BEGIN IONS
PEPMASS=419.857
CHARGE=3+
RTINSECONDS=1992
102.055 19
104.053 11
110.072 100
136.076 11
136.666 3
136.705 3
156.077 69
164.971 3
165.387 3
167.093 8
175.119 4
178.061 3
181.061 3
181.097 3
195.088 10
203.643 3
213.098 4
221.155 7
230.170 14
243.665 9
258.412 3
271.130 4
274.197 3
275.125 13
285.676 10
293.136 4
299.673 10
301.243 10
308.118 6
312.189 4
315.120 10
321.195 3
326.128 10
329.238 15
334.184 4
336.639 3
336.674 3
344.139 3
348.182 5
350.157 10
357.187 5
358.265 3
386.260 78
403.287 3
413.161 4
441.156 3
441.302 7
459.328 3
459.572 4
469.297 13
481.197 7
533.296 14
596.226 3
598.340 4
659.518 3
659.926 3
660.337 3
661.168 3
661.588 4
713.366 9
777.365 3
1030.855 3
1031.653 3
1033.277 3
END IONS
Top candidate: (tmt)-VGM(ox)EDMGHH - 99%
Mods: a TMT 6/10/11-plex tag on the N-terminus and oxidation on M3
Calculated monoisotopic mass: 1256.5481 Da
Explained intensity: 70%
Cleavages seen: 8 of 8
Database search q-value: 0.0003
What each peak is: 102.06 -> immonium E; 104.05 -> immonium M; 110.07 -> immonium H; 156.08 -> y1; 167.09 -> int. GH-CO; 195.09 -> int. GH; 230.17 -> cleaved tag; 275.13 -> y2-H2O; 293.14 -> y2; 301.24 -> a1; 326.13 -> int. MGH; 329.24 -> b1; 350.16 -> y3; 358.27 -> a2; 386.26 -> b2; 441.16 -> int. DMGH; 469.30 -> b3-CH4SO; 481.20 -> y4; 533.30 -> b3; 596.23 -> y5; 598.34 -> b4-CH4SO; 713.37 -> b5-CH4SO; 777.37 -> b5

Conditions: organism=Mus musculus. Sample details: material: primary lung fibroblasts; tmt channels: control, hypoosmotic, hyperosmotic, low temperature, high temperature (duplicates) mixed in one run. Proteolysis: trypsin. Measured on Q Exactive (HCD).